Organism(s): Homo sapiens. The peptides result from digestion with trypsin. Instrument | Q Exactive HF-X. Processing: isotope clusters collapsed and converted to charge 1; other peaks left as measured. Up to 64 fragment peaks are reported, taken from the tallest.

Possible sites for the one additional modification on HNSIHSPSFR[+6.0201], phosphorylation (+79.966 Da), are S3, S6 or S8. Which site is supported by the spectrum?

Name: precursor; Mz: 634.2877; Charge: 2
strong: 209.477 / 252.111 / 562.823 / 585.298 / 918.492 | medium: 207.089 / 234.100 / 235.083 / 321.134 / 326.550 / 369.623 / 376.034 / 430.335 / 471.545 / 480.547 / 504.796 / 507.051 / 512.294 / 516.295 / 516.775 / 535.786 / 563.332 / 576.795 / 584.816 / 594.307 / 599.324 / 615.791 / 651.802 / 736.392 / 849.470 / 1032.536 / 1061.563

Modification site S3, peptide HNS[+79.9663]IHSPSFR[+6.0201]. Take y5 at 599.324, y6 at 736.392 and y7 at 849.470: this evidence fits S3 and not S6. The ions y4 at 512.294, y5 at 599.324 and y6 at 736.392 fit S3 and not S8.

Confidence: 99%
Fragment matches:
234.100	b2-H2O
235.083	b2-NH3
252.111	b2
321.134	b3-H3PO4
512.294	y4
516.775	y9-H3PO4^2
585.298	parent-H3PO4^2
599.324	y5
736.392	y6
849.470	y7
918.492	y8-H3PO4
1032.536	y9-H3PO4